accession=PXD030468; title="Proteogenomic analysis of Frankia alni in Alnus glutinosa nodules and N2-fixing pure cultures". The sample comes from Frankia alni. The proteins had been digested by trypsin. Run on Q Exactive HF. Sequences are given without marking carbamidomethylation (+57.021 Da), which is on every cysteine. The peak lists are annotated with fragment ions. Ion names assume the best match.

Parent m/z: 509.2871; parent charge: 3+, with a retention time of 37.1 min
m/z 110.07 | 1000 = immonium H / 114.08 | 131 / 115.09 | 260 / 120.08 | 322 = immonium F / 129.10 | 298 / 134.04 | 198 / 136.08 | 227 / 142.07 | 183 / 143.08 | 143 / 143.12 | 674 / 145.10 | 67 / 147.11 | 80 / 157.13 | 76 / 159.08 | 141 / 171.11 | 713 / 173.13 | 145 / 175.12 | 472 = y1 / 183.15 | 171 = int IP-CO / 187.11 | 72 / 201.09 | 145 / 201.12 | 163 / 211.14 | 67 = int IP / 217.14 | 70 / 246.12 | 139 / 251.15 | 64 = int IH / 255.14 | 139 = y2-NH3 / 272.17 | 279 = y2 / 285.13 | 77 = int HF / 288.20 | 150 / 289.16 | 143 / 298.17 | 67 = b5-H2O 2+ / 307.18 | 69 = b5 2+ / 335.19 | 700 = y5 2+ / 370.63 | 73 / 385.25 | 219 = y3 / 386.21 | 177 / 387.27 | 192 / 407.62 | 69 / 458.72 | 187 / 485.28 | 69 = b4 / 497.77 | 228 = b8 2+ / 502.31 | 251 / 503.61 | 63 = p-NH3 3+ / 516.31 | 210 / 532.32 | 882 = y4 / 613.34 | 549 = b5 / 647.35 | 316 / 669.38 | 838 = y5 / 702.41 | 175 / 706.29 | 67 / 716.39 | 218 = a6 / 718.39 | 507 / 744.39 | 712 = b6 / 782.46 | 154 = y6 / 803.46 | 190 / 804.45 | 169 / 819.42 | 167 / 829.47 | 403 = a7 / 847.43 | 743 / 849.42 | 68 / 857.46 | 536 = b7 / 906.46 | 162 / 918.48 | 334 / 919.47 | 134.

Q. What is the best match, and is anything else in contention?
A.
1. RLNTQMIHFIPR - near certain

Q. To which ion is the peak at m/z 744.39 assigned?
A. The signal at m/z 744.39 is annotated b6: the first 6 residues (RLNTQM), charge 1+.